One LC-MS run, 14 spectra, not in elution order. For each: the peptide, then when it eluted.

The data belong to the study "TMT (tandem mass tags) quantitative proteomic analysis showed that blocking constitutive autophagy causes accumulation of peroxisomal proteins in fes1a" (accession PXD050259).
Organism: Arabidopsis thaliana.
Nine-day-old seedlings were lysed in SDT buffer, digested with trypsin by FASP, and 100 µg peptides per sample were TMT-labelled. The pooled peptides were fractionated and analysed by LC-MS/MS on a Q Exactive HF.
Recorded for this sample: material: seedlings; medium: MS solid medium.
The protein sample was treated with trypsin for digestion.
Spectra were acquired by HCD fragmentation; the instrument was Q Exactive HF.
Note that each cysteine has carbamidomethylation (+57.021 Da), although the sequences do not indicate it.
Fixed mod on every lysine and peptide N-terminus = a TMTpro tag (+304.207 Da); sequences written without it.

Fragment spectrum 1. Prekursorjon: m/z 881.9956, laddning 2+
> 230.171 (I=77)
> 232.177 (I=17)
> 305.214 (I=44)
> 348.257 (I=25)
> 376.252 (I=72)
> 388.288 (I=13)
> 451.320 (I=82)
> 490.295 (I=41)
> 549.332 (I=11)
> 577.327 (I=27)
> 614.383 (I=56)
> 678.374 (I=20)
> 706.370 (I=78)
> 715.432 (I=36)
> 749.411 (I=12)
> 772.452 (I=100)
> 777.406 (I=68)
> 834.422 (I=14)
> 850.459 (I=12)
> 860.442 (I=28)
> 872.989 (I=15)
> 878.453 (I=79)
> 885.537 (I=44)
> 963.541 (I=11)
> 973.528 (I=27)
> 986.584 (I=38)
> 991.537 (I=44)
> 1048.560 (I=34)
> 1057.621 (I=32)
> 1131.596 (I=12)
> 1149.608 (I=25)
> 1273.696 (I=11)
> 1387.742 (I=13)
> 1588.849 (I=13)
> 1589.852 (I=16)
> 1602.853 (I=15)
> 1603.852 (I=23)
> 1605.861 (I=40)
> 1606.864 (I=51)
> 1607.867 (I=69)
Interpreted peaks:
y1	451.320
y2	614.383
y3	715.432
y4	772.452
y5	885.537
y6	986.584
y7	1057.621
y9	1273.696
y10	1387.742
b1	376.252
b2	490.295
b3	577.327
b4	706.370
b5	777.406
b6	878.453
b7	991.537
b8	1048.560
b9	1149.608
b6-H2O	860.442
b7-H2O	973.528
b9-H2O	1131.596
a1	348.257
a3	549.332
a4	678.374
a5	749.411
a6	850.459
a7	963.541
prec-H2O^2+	872.989
tag ion	305.214
Sequence: ANSEATLGTYK - 99%
RT (min): 46.2

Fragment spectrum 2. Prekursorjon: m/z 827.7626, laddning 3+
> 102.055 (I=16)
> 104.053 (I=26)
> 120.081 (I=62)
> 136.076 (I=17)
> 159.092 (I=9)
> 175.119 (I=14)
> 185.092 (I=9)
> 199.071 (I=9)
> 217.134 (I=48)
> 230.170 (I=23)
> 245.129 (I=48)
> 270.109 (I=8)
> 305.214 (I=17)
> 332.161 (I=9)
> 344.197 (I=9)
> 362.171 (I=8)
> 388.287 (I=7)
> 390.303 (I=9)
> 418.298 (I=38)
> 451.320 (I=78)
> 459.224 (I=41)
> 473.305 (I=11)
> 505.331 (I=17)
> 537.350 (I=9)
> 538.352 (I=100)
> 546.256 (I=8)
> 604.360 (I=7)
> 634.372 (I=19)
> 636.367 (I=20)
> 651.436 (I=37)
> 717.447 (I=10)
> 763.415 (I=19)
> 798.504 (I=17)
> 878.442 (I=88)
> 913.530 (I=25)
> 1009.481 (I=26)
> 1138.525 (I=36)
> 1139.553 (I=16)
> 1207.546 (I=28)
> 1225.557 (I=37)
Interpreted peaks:
y1	451.320
y2	538.352
y3	651.436
y4	798.504
y5	913.530
b1	418.298
b2	505.331
b3	634.372
b4	763.415
b5	878.442
b6	1009.481
b7	1138.525
b8	1225.557
b8-H2O	1207.546
a1	390.303
int SP	185.092
int PF-CO	217.134
int PF	245.129
int SPF	332.161
int PFV	344.197
int FVD	362.171
int PFVD	459.224
Imm-E	102.055
Imm-M	104.053
Imm-F	120.081
tag ion	305.214
Sequence: ISEEDMESPFVDFLSK - 99%
RT (min): 79.8

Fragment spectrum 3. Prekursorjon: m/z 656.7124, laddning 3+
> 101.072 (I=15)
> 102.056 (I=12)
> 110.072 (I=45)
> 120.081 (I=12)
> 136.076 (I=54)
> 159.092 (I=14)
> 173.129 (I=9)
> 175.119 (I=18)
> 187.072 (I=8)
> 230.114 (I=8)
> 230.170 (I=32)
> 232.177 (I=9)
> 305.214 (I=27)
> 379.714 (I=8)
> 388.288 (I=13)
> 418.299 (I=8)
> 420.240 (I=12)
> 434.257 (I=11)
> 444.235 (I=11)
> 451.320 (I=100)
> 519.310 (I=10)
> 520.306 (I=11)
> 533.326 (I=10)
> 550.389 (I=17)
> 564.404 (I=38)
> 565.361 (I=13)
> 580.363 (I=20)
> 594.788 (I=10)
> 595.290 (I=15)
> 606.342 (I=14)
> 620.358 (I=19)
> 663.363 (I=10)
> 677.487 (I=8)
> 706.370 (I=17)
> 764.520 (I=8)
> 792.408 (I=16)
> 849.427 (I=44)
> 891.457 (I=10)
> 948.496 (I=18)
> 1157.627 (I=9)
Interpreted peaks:
y1	451.320
y2	564.404
y3	677.487
y4	764.520
b1	420.240
b2	519.310
b3	606.342
b4	663.363
b5	792.408
b6	849.427
b7	948.496
int GE	187.072
Imm-Q	101.072
Imm-E	102.056
tag ion	305.214
Sequence: DVSGEGVQQSLLK - 99%
RT (min): 58.2

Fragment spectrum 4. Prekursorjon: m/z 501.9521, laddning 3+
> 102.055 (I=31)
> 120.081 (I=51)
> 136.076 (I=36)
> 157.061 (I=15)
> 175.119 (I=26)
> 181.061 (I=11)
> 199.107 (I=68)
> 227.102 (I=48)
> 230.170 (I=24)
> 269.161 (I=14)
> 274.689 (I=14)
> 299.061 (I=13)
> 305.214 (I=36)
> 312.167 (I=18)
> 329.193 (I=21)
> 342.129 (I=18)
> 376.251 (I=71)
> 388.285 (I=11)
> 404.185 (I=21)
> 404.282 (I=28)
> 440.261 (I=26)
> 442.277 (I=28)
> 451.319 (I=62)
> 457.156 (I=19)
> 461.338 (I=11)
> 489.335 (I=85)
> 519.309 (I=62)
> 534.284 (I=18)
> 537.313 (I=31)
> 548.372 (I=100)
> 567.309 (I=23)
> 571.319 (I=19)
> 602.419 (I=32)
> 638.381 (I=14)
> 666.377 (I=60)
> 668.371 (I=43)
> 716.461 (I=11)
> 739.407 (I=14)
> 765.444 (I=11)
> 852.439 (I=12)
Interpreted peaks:
y1	175.119
y3	329.193
y4	442.277
y5	571.319
y6	668.371
y7	739.407
b1	404.282
b2	519.309
b3	666.377
b4	765.444
y3-NH3	312.167
a3	638.381
Imm-E	102.055
Imm-F	120.081
tag ion	305.214
Sequence: VDFVAPELPGR - 90%
RT (min): 71.6

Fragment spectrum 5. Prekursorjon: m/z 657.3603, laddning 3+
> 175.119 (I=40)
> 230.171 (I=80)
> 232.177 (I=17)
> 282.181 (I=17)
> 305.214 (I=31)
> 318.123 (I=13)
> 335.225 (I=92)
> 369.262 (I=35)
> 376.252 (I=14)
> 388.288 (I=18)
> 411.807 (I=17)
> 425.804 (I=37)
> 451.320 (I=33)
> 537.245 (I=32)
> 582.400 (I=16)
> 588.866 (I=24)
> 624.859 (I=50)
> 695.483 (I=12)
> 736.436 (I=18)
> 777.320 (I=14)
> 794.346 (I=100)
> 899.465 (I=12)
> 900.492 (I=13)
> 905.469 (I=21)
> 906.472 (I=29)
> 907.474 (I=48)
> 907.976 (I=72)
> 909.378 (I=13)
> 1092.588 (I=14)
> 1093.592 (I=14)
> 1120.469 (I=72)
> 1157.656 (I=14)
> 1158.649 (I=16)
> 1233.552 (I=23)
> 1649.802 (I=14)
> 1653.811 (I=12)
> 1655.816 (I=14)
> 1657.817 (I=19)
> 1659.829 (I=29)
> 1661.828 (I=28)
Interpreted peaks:
y1	175.119
y4	537.245
y6	794.346
y7	909.378
y9	1120.469
y10	1233.552
b1^2+	369.262
b2^2+	425.804
b5^2+	588.866
y2-NH3	318.123
y6-NH3	777.320
tag ion	305.214
Sequence: KLPNDQETTCR - 99%
RT (min): 27.0

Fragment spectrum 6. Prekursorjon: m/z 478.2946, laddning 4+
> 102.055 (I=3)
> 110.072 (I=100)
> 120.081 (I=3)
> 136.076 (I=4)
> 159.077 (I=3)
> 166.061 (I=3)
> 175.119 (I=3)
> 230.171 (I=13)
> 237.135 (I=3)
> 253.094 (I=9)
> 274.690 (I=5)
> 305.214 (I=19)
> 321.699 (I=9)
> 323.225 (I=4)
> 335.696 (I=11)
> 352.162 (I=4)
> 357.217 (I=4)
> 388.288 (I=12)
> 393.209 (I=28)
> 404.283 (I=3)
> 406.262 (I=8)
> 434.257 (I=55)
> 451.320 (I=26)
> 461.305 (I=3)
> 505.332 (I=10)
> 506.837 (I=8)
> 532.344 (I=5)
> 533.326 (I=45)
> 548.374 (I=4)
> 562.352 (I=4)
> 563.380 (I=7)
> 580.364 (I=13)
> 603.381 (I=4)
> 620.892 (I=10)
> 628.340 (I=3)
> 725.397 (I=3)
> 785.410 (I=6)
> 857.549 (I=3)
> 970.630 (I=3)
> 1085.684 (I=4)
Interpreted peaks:
y1	451.320
y2	580.364
y3^2+	506.837
y4^2+	563.380
y5^2+	620.892
b1	434.257
b2	533.326
b3^2+	335.696
b4	785.410
b4^2+	393.209
y2-H2O	562.352
a1	406.262
a2	505.332
int VH	237.135
int HD	253.094
int VHD	352.162
Imm-E	102.055
Imm-H	110.072
tag ion	305.214
Sequence: EVHDLKEK - 99%
RT (min): 35.1

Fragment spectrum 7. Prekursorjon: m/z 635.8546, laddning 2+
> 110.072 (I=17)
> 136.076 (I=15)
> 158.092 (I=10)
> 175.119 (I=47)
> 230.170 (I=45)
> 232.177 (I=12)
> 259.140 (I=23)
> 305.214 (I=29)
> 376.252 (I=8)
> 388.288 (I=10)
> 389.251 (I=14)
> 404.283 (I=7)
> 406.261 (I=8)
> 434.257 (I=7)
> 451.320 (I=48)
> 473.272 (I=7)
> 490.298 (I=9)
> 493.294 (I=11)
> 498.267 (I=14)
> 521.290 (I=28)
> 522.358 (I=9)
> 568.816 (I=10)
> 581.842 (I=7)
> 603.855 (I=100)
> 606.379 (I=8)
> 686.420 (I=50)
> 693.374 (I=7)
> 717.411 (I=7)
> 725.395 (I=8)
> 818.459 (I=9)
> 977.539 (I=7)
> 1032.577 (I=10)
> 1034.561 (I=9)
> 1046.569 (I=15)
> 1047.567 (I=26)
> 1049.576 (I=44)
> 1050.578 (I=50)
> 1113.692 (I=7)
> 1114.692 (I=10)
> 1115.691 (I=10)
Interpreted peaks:
y1	175.119
y3	389.251
y4	490.298
b1	406.261
b2	521.290
y1-NH3	158.092
y2-NH3	259.140
y4-NH3	473.272
y6-CH4SO	686.420
b4-CH4SO	717.411
b5-CH4SO	818.459
b6-H2O	977.539
a2	493.294
a3	606.379
prec-CH4SO^2+	603.855
tag ion	305.214
Sequence: TDLM(+15.99)TITR - 99%
RT (min): 39.4

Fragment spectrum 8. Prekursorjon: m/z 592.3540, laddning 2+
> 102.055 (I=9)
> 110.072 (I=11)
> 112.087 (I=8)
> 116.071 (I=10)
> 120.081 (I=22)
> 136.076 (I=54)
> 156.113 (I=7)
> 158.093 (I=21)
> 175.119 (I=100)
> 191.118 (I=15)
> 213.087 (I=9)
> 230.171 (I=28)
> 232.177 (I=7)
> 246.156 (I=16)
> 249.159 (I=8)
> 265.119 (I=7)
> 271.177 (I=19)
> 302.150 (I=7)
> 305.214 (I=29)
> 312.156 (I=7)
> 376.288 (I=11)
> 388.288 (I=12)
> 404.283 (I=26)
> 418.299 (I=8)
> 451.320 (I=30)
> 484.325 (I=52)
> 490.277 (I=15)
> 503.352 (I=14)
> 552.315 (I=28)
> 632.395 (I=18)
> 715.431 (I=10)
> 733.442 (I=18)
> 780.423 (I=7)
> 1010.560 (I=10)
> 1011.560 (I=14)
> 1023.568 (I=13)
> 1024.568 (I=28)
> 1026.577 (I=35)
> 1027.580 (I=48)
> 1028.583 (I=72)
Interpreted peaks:
y1	175.119
y4	552.315
y6	780.423
b1	404.283
b2	503.352
b3	632.395
b4	733.442
y1-NH3	158.093
y2-NH3	271.177
b4-H2O	715.431
a1	376.288
Imm-E	102.055
Imm-R-NH3	112.087
Imm-Y	136.076
tag ion	305.214
Sequence: VVETYIR - 99%
RT (min): 51.8

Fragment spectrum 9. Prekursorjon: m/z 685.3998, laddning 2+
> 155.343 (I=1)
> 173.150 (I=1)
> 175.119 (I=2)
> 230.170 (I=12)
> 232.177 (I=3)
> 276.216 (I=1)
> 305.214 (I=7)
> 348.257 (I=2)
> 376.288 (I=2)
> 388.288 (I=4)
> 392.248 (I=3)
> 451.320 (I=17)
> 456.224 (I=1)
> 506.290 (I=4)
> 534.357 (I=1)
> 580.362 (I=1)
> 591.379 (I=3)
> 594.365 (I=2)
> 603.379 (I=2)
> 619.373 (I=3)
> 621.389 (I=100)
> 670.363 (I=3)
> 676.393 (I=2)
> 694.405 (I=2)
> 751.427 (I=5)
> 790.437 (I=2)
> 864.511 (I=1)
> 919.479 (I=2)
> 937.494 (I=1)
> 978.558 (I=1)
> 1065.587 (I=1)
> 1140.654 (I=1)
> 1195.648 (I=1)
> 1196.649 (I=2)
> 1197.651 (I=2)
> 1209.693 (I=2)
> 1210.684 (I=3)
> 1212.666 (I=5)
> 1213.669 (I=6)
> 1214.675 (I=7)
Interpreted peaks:
y1	451.320
y2	580.362
y3	694.405
y4	751.427
y5	864.511
y6	978.558
b1	392.248
b2	506.290
b3	619.373
b4	676.393
b5	790.437
b6	919.479
a3	591.379
tag ion	305.214
Sequence: SNIGNEK - 99%
RT (min): 26.7

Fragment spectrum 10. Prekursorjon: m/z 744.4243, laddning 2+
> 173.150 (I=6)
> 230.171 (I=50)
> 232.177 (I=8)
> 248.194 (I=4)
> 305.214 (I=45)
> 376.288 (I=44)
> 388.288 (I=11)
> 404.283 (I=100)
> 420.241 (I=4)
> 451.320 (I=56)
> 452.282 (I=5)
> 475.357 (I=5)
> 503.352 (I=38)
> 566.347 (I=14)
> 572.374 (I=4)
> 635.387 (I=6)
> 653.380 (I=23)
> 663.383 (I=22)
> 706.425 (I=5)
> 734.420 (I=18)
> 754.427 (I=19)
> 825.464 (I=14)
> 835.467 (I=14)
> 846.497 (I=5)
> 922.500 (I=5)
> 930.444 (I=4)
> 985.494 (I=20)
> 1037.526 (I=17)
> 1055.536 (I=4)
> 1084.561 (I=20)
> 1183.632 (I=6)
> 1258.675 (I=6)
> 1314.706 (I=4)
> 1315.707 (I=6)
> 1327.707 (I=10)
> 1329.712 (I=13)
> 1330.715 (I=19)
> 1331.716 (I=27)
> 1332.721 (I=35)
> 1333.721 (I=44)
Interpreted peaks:
y1	451.320
y2	566.347
y3	653.380
y4	754.427
y5	825.464
y6	985.494
y7	1084.561
b1	404.283
b2	503.352
b3	663.383
b4	734.420
b5	835.467
b6	922.500
b7	1037.526
a1	376.288
a2	475.357
a3	635.387
a4	706.425
tag ion	305.214
Sequence: VVCATSDK - 99%
RT (min): 35.4

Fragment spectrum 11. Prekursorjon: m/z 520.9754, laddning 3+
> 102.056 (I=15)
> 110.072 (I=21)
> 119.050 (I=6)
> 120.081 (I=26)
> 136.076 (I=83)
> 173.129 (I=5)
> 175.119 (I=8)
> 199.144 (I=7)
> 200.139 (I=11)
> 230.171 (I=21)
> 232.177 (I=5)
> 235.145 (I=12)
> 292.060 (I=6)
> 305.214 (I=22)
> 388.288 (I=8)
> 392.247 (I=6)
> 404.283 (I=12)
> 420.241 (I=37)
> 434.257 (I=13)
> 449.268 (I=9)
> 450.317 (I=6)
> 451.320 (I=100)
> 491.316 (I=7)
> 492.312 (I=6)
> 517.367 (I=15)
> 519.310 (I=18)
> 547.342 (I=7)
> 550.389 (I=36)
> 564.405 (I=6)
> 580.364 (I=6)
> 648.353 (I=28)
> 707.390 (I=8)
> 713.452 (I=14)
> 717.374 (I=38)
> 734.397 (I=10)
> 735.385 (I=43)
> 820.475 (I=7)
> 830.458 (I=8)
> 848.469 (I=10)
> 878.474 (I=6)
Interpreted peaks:
y1	451.320
y2	550.389
y3	713.452
b1	420.241
b2	519.310
b3	648.353
b4	735.385
b5	848.469
b4-H2O	717.374
b5-H2O	830.458
a1	392.247
a2	491.316
a4	707.390
a5	820.475
Imm-E	102.056
Imm-Y	136.076
tag ion	305.214
Sequence: DVESIYVK - 99%
RT (min): 57.8

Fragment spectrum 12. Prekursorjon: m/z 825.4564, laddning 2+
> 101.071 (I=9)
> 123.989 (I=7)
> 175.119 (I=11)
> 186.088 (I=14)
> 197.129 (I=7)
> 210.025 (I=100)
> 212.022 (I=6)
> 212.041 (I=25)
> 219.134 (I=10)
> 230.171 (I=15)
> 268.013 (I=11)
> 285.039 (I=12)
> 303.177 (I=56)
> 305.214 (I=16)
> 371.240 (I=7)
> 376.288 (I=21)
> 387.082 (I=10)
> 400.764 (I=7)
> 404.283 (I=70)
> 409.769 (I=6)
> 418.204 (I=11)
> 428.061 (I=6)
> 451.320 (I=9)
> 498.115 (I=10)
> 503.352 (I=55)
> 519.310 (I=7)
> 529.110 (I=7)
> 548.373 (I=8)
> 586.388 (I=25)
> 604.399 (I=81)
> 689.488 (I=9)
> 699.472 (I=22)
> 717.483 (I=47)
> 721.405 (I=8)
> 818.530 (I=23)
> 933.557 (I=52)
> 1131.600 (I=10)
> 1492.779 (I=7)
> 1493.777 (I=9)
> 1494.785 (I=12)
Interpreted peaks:
y1	175.119
y2	303.177
y3	418.204
y10	1131.600
b1	404.283
b2	519.310
b4	721.405
a1	376.288
Imm-Q	101.071
tag ion	305.214
Sequence: VDTTILGLDDQR - 99%
RT (min): 69.8

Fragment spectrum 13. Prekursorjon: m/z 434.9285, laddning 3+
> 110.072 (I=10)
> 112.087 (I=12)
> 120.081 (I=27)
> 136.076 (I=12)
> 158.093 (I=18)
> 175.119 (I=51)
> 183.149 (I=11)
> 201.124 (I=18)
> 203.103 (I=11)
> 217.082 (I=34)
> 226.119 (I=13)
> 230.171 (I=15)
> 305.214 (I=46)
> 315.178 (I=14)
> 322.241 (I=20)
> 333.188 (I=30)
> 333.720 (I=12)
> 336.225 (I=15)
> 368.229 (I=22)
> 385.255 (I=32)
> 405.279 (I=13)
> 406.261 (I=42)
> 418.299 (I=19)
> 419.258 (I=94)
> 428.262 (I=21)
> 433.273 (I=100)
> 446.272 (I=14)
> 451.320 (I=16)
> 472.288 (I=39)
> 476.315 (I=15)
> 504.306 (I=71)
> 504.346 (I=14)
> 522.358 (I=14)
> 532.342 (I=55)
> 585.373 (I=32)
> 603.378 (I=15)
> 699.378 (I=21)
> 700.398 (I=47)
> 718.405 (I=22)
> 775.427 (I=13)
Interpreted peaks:
y1	175.119
y3	385.255
y4	472.288
y5	585.373
y6	700.398
b1	433.273
b2	504.306
b3	603.378
b4	718.405
y1-NH3	158.093
y3-NH3	368.229
a1	405.279
a2	476.315
int IS	201.124
Imm-R-NH3	112.087
tag ion	305.214
Sequence: QAVDISPLR - 99%
RT (min): 50.5

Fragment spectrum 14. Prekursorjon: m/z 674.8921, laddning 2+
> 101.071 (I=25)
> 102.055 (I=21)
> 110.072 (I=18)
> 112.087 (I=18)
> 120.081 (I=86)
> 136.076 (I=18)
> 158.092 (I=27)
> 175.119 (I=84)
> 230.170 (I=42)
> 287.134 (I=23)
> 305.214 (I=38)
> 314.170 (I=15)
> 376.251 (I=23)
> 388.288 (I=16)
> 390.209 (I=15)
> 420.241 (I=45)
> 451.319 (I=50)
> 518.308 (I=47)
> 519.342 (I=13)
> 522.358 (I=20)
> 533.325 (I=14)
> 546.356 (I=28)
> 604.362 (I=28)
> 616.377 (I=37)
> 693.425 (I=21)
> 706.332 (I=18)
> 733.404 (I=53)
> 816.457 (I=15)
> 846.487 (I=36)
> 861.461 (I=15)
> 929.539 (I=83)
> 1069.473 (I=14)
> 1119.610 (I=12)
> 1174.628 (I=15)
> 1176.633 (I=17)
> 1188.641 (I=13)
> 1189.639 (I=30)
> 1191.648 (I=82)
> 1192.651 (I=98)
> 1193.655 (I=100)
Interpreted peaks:
y1	175.119
y4	390.209
y6	616.377
y8	816.457
y9	929.539
b1	420.241
b2	533.325
b3	604.362
b4	733.404
b5	846.487
y1-NH3	158.092
int IAE	314.170
Imm-E	102.055
Imm-R-NH3	112.087
tag ion	305.214
Sequence: DIAELIASGR - 99%
RT (min): 74.3